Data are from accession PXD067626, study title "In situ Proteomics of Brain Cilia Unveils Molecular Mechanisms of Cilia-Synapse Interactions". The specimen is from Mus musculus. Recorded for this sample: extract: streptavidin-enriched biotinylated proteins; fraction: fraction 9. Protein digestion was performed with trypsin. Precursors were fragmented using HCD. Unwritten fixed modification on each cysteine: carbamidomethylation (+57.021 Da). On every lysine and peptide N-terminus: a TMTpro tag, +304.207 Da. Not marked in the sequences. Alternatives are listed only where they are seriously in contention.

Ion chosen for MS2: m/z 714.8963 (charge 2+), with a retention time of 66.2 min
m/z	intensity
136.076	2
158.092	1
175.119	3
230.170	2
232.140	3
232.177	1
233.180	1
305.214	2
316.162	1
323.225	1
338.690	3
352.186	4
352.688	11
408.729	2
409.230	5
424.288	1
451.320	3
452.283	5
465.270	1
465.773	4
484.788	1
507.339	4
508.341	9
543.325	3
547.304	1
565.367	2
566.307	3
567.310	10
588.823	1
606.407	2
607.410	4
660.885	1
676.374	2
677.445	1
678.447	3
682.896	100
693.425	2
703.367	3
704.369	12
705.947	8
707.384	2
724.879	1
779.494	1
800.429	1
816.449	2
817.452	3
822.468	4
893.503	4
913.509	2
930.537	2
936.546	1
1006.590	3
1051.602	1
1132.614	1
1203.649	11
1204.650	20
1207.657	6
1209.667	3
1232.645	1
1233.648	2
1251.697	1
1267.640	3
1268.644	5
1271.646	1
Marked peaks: 682.896: p-CH4SO++, 452.283: b1, 893.503: b5, 822.468: b4, 175.119: y1, 543.325: y5-CH4SO, 1006.590: b6, 913.509: y8-CH4SO, 305.214: tag ion, 693.425: b3, 565.367: b2, 424.288: a1, 800.429: y7-CH4SO, 158.092: y1-NH3
Top candidate: FLQEALTM(+15.99)R
Estimated probability: 0.90
Modifications: oxidation on M8; Monoisotopic mass: 1427.7767 Da; Mass error: +0.9 ppm; Matched intensity: 42%; Protein match: Focal adhesion kinase 1 (Ptk2, P34152); Position in protein: 468-476; Organism: Mus musculus; Residues whose order the peaks leave open: T7-M8